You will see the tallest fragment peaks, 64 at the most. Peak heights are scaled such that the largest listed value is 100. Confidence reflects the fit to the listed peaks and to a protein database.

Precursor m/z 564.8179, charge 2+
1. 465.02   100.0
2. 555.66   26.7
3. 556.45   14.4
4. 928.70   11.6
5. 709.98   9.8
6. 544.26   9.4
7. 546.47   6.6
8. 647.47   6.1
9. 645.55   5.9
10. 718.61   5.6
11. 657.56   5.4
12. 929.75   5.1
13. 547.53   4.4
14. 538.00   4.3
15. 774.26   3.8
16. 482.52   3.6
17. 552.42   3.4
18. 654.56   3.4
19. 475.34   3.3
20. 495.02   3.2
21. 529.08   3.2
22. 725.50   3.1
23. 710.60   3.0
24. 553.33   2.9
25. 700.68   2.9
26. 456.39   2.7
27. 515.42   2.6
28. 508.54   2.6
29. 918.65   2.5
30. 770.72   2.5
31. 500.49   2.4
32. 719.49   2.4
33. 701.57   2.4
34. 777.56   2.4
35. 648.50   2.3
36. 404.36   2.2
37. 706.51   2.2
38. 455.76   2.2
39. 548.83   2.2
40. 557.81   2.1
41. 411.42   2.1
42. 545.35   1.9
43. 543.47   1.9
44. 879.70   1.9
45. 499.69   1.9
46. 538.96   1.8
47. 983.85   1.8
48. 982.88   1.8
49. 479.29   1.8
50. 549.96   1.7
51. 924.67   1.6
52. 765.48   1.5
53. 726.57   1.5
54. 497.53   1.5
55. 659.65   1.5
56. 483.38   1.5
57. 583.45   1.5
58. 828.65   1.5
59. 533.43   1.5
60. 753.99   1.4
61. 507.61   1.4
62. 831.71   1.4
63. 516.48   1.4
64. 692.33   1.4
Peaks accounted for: 404.36 y3, 411.42 b4, 465.02 y9++, 475.34 y4, 482.52 b5, 483.38 b5 M+1, 546.47 y5, 647.47 y6, 648.50 y6 M+1, 654.56 b7, 718.61 y7, 719.49 y7 M+1, 725.50 b8, 726.57 b8 M+1, 928.70 y9, 929.75 y9 M+1
Proposed peptide: LSPIATAAEQK 99%
Modified residues: none; Monoisotopic mass: 1127.6186 Da; Mass error: +2.3 ppm; Share of listed intensity explained: 49%; Backbone bonds with an ion: 6 of 10

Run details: Sample organism: Selaginella moellendorffii. Sample conditions: run type: fraction series; material: green tissue; extract: native protein extract, size exclusion chromatography; fraction: SEC fraction 06. Digestion of the proteins employed trypsin. The instrument was Orbitrap Fusion Lumos. Fragment tolerance: 0.5 m/z.